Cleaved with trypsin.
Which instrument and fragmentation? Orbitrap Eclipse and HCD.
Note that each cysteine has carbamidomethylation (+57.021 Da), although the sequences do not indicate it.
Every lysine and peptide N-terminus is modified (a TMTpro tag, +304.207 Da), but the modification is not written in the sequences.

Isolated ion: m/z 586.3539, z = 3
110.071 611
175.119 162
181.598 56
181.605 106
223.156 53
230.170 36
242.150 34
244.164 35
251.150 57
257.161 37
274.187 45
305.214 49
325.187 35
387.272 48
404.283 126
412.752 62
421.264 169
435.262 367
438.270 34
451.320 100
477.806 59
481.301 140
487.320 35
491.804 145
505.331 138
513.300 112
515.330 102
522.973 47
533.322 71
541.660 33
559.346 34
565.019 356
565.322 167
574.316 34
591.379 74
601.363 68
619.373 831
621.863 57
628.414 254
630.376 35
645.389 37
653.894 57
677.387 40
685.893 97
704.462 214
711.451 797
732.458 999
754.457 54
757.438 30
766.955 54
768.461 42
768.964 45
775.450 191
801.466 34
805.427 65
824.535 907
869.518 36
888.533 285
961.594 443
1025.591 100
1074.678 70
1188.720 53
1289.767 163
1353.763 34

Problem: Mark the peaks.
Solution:
  175.119 y1+ +R
  274.187 y2+ +V
  387.272 y3+ +L
  515.330 y4+ +Q
  628.414 y5+ +L
  775.450 y6+ +M(+15.99)
  888.533 y7+ +L
  1025.591 y8+ +H
  513.300 y8++
  1353.763 y11+ +TNL
  677.387 y11++
  404.283 b1+ +V
  505.331 b2+ +T
  619.373 b3+ +N
  732.458 b4+ +L
  869.518 b5+ +H
  435.262 b5++
  491.804 b6++ +L
  565.322 b7++ +M(+15.99)
  621.863 b8++ +L
  685.893 b9++ +Q
  257.161 y2-NH3+
  711.451 y6-CH4SO+
  824.535 y7-CH4SO+
  961.594 y8-CH4SO+
  481.301 y8-CH4SO++
  1074.678 y9-CH4SO+
  1188.720 y10-CH4SO+
  1289.767 y11-CH4SO+
  645.389 y11-CH4SO++
  487.320 b2-H2O+
  601.363 b3-H2O+
  591.379 a3+
  704.462 a4+
  565.019 precursor-CH4SO+++
  223.156 int LH-CO
  242.150 int LQ
  251.150 int LH
  110.071 Imm-H
  305.214 whole tag

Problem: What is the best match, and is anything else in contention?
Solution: VTNLHLM(+15.99)LQLVR (99%)

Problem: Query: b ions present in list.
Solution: b1, b2, b3, b4, b5, b6, b7, b8 and b9.